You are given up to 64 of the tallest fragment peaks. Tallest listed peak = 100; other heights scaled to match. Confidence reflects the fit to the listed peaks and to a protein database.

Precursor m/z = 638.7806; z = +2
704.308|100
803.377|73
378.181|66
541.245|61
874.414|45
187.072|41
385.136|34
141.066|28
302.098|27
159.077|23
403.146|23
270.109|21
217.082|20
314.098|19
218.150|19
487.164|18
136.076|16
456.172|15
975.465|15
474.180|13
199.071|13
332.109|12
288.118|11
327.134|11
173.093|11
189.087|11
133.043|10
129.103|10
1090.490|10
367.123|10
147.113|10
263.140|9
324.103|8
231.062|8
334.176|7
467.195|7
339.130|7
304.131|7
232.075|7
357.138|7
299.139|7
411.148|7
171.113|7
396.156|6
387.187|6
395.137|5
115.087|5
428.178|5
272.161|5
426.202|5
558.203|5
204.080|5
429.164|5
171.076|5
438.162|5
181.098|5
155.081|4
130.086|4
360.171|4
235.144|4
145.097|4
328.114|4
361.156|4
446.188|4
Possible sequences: {"ADDTAVYYC[Carbamidomethyl]AK": "99%"}
Modifications: carbamidomethylation on C9
Explained intensity: 89%
Cleavages seen: 9 of 10
Fragment ions: {"y_1-H2O": 129.103, "y_1-NH3": 130.086, "imm(C(cam))": 133.043, "imm(Y)": 136.076, "internal TA-CO": 145.097, "y_1": 147.113, "internal TA-H2O": 155.081, "a_2": 159.077, "internal AV": 171.113, "internal TA": 173.093, "b_2": 187.072, "internal DT-CO": 189.087, "internal DT-H2O": 199.071, "internal C[Carbamidomethyl]A-CO": 204.080, "internal DT": 217.082, "y_2": 218.150, "internal DD": 231.062, "internal C[Carbamidomethyl]A": 232.075, "internal VY-CO": 235.144, "internal VY": 263.140, "internal DTA-H2O": 270.109, "internal TAV": 272.161, "internal DTA": 288.118, "internal YY-CO": 299.139, "b_3": 302.098, "internal DDT-H2O": 314.098, "internal YC[Carbamidomethyl]": 324.103, "internal YY": 327.134, "internal DDT": 332.109, "internal AVY": 334.176, "y_3-H2O": 360.171, "y_3-NH3": 361.156, "y_3": 378.181, "b_4-H2O": 385.136, "internal DTAV": 387.187, "internal YC[Carbamidomethyl]A": 395.137, "b_4": 403.146, "internal VYY": 426.202, "a_5": 446.188, "b_5-H2O": 456.172, "b_5": 474.180, "internal YYC[Carbamidomethyl]": 487.164, "y_4": 541.245, "internal YYC[Carbamidomethyl]A": 558.203, "y_5": 704.308, "y_6": 803.377, "y_7": 874.414, "y_8": 975.465, "y_9": 1090.490}

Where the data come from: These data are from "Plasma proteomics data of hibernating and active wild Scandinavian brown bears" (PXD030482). The sample derives from Ursus arctos arctos. Sample details: material: blood plasma (EDTA); extract: 50K MWCO filter permeate. Protease used: trypsin. Fragmentation was carried out by HCD, with Q Exactive HF as the instrument.